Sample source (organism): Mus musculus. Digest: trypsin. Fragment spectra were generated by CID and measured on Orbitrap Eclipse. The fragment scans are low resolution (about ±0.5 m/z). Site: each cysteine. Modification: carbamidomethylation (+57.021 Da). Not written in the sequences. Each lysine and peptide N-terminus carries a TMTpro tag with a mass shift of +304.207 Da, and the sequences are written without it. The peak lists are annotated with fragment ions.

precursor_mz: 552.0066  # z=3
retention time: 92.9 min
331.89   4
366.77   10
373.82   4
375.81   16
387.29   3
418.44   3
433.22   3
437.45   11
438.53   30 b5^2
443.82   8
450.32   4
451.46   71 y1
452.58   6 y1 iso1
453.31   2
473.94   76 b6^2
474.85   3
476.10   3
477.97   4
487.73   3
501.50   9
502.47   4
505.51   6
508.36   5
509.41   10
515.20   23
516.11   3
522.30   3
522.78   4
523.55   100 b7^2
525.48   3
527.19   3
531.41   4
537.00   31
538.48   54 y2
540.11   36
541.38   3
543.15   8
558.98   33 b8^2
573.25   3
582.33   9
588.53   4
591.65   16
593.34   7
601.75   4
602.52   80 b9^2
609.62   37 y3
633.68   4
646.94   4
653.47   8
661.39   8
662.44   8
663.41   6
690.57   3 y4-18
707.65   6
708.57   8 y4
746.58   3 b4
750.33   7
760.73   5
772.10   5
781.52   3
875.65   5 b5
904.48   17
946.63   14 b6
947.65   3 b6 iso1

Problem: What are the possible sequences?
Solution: QSLLEAVASK
Probability: 0.99
Close rivals: n/a

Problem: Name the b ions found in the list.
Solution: b4, b5, b6, b7, b8 and b9.

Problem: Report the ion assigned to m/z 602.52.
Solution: The peak at m/z 602.52 comes from b9^2, that is, the first 9 residues (QSLLEAVAS), charge 2+.

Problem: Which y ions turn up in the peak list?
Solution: y1, y2, y3 and y4.

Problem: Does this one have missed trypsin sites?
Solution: Missed cleavages: none.